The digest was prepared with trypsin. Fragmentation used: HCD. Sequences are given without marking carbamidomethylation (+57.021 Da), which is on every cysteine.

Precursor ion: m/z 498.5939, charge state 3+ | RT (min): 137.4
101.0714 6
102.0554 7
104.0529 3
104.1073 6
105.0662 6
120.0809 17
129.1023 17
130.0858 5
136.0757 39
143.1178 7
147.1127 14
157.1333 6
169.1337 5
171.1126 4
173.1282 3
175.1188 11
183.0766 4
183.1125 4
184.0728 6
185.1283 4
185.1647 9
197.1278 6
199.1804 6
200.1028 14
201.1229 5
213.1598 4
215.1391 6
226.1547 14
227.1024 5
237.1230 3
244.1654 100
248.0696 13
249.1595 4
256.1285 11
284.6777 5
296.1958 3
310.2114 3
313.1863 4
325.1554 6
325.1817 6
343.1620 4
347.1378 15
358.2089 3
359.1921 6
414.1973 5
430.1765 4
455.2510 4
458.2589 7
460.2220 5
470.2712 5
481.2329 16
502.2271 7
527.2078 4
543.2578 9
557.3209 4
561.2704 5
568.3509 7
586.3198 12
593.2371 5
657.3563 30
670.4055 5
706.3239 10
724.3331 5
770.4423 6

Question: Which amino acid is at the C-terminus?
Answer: Lysine, symbol K.

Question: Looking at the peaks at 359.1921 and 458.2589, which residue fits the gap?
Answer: Gap 99.0668: valine (V), residue mass 99.0684.

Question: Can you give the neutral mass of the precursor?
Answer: The m/z less the proton mass (1.00728), all multiplied by 3, is 1492.760 Da.

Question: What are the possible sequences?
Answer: SCVITYLAQVDPK, very high

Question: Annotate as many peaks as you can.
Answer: immonium Q at 101.0714, y1-H2O at 129.1023, y1-NH3 at 130.0858, immonium Y at 136.0757, y1 at 147.1127, LA-CO internal at 157.1333, LA internal at 185.1283, VI-CO internal at 185.1647, IT-H2O internal at 197.1278, AQ internal at 200.1028, VI internal at 213.1598, IT internal at 215.1391, y2-H2O at 226.1547, y2 at 244.1654, b2 at 248.0696, LAQ internal at 313.1863, QVD internal at 343.1620, b3 at 347.1378, y3 at 359.1921, AQVD internal at 414.1973, y4 at 458.2589, b4 at 460.2220, b5-H2O at 543.2578, b5 at 561.2704, y5 at 586.3198, y6 at 657.3563, b6-H2O at 706.3239, b6 at 724.3331, y7 at 770.4423

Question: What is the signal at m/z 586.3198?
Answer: Identity of m/z 586.3198: y5 - the last 5 residues (QVDPK), charge 1+.